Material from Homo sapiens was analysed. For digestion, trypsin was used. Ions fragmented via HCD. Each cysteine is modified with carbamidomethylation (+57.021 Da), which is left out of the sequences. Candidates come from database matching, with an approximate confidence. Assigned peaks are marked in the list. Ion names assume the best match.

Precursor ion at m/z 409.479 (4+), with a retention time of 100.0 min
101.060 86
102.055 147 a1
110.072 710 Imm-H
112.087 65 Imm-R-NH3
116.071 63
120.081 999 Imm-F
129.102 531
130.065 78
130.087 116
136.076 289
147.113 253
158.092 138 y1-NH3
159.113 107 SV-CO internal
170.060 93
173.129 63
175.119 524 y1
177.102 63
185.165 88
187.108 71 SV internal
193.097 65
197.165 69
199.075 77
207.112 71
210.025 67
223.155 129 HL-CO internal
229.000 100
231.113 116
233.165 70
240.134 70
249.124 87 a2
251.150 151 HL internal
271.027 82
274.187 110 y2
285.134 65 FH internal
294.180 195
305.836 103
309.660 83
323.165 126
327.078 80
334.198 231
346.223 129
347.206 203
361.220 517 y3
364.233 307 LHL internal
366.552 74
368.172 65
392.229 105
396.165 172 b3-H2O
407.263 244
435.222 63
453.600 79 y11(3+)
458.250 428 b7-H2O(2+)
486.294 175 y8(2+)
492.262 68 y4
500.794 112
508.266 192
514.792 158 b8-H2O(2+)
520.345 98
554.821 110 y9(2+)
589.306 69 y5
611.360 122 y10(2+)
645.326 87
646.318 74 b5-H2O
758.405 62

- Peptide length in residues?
  The peptide is 13 residues long.

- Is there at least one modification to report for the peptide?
  No modification to report.

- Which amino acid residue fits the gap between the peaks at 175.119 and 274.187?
  The observed gap, 99.068, agrees with the residue mass of valine (V), 99.068.

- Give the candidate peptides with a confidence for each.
  EFHLHLRLPMSVR
Assignment confidence: 99%

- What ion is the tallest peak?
  The ion Imm-F gives the peak at m/z 120.081; it corresponds to the immonium ion of phenylalanine.

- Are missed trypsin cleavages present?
  The chain stayed uncut after R7, which makes 1.